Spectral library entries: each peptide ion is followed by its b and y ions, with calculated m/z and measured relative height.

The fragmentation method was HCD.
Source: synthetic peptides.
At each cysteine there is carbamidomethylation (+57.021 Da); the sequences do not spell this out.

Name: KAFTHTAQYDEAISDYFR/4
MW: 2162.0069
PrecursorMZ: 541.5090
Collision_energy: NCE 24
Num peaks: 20
175.1190 3 y1
322.1874 5 y2
344.1585 10 y5^2
388.5208 1 b10^3
400.7005 9 y6^2
431.5350 2 b11^3
443.2325 4 b8^2
455.2141 2 b12^3
485.2507 17 y3
521.9194 4 b14^3
524.7642 5 b9^2
582.2776 22 b10^2
600.2776 18 y4
646.7990 49 b11^2
682.3175 100 b12^2
687.3097 79 y5
738.8595 8 b13^2
800.3937 10 y6
871.4308 1 y7
885.4577 1 b8

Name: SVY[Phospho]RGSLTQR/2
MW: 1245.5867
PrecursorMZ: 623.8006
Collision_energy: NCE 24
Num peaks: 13
175.1190 82 y1
187.1077 11 b2
303.1775 47 y2
404.2252 100 y3
517.3093 16 y4
530.7504 66 y8^2
586.2385 32 b4
604.3413 11 y5
661.3628 36 y6
730.2920 10 b6
843.3760 94 b7
944.4237 31 b8
1072.4823 56 b9

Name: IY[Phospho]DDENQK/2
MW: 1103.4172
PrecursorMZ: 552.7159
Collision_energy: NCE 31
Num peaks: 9
147.1128 73 y1
275.1714 17 y2
357.1210 63 b2
472.1479 15 b3
587.1749 15 b4
633.2839 21 y5
716.2175 13 b5
748.3108 73 y6
991.3405 100 y7

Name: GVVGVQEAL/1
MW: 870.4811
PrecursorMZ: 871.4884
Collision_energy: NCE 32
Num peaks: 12
132.1019 8 y1
157.0972 23 b2
203.1390 18 y2
256.1656 27 b3
313.1870 100 b4
332.1816 3 y3
412.2554 31 b5
460.2402 16 y4
540.3140 8 b6
669.3566 14 b7
715.3985 7 y7
740.3937 7 b8

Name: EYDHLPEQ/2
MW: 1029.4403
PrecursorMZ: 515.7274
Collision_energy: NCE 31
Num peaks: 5
147.0764 100 y1
373.1718 11 y3
545.1990 27 b4
658.2831 35 b5
884.3785 9 b7

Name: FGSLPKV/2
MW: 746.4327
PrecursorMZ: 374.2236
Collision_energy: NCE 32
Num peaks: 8
118.0863 4 y1
205.0972 19 b2
246.1812 18 y2
292.1292 11 b3
343.2340 100 y3
456.3181 6 y4
543.3501 6 y5
600.3715 24 y6

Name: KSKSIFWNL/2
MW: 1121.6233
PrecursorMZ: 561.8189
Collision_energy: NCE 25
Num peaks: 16
132.1019 12 y1
216.1343 8 b2
246.1448 75 y2
344.2292 14 b3
431.2613 2 b4
432.2242 27 y3
439.2502 16 b7^2
496.2716 100 b8^2
544.3453 35 b5
579.2925 19 y4
691.4138 47 b6
779.4086 3 y6
877.4930 75 b7
907.5036 6 y7
991.5359 13 b8
994.5356 30 y8

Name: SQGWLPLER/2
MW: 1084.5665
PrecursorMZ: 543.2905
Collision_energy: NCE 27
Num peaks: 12
175.1190 4 y1
216.0979 50 b2
273.1194 17 b3
304.1616 1 y2
417.2456 4 y3
459.1987 8 b4
499.7745 2 y8^2
514.2984 70 y4
572.2827 6 b5
627.3824 42 y5
813.4617 15 y6
870.4832 100 y7

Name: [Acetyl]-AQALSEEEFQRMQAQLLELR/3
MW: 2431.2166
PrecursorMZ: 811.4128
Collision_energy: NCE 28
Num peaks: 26
175.1190 3 y1
242.1135 46 b2
288.2030 5 y2
313.1506 69 b3
417.2456 4 y3
426.2347 19 b4
513.2667 5 b5
530.3297 3 y4
629.3585 11 y10^2
643.4138 4 y5
666.3149 3 b11^2
693.3878 6 y11^2
766.9219 12 y12^2
771.4723 3 y6
831.4432 10 y13^2
842.5094 8 y7
895.9645 21 y14^2
900.3945 2 b8
951.9543 4 b16^2
960.4858 23 y15^2
970.5680 5 y8
1004.0018 100 y16^2
1060.5438 37 y17^2
1096.0624 29 y18^2
1101.6085 3 y9
1331.6227 1 b11

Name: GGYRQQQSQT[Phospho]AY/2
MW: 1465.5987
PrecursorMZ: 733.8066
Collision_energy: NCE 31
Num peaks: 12
182.0812 25 y1
253.1183 11 y2
345.6695 4 b6^2
409.6988 5 b7^2
434.2146 20 b4
453.2148 10 b8^2
517.2441 5 b9^2
562.2732 16 b5
690.3318 44 b6
818.3904 100 b7
905.4224 51 b8
1033.4810 85 b9

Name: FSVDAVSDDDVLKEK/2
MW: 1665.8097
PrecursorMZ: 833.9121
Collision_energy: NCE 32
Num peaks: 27
147.1128 6 y1
235.1077 35 b2
276.1554 12 y2
334.1761 2 b3
404.2504 29 y3
449.2031 18 b4
517.3344 26 y4
520.2402 11 b5
524.7615 3 y9^2
574.2957 9 y10^2
609.8143 6 y11^2
616.4028 15 y5
619.3086 3 b6
667.3277 10 y12^2
716.8619 9 y13^2
731.4298 12 y6
760.3779 5 y14^2
846.4567 15 y7
961.4836 16 y8
1048.5157 100 y9
1051.4215 2 b10
1147.5841 44 y10
1218.6212 26 y11
1333.6482 36 y12
1432.7166 8 y13
1519.7487 2 y14
1520.7115 2 b14

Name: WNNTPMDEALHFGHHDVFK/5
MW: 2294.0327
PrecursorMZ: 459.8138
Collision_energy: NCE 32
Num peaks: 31
147.1128 70 y1
197.1284 10 y3^2
294.1812 76 y2
301.1295 71 b2
323.1714 40 y5^2
375.1859 15 y9^3
391.7008 14 y6^2
393.2496 31 y3
412.8806 4 y10^3
415.1725 34 b3
420.2116 13 y7^2
436.5596 4 y11^3
479.5739 5 y12^3
493.7458 29 y8^2
508.2766 39 y4
516.2201 38 b4
517.9161 20 y13^3
561.5963 5 y14^3
562.2752 100 y9^2
593.9472 19 y15^3
613.2729 13 b5
618.8173 30 y10^2
645.3355 44 y5
654.3358 45 y11^2
718.8571 32 y12^2
776.3706 51 y13^2
782.3944 13 y6
839.4158 43 y7
841.8908 22 y14^2
986.4843 43 y8
1123.5432 15 y9

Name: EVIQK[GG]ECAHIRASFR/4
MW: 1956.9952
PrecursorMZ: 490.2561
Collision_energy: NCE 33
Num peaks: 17
175.1190 15 y1
229.1183 18 b2
318.6824 3 y5^2
373.1943 5 y9^3
375.2245 13 y6^2
416.2085 3 y10^3
443.7539 21 y7^2
479.2725 31 y8^2
480.2565 5 y4
496.9211 19 y11^3
539.6073 12 y12^3
559.2878 90 y9^2
577.3020 19 y13^3
623.8091 100 y10^2
744.8781 57 y11^2
808.9073 21 y12^2
865.4494 4 y13^2

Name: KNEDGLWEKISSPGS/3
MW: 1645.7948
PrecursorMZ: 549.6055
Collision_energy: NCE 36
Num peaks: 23
106.0499 78 y1
163.0713 4 y2
243.1452 6 b2
260.1241 100 y3
347.1561 14 y4
372.1878 10 b3
422.2034 2 b7^2
487.2147 20 b4
544.2361 14 b5
550.7722 2 b9^2
607.3142 8 b10^2
638.3144 4 y12^2
650.8303 10 b11^2
657.3203 50 b6
675.3672 14 y7
694.3463 24 b12^2
702.8357 2 y13^2
771.3834 8 b14^2
804.4098 10 y8
843.3995 16 b7
972.4421 26 b8
990.4891 6 y9
1100.5371 4 b9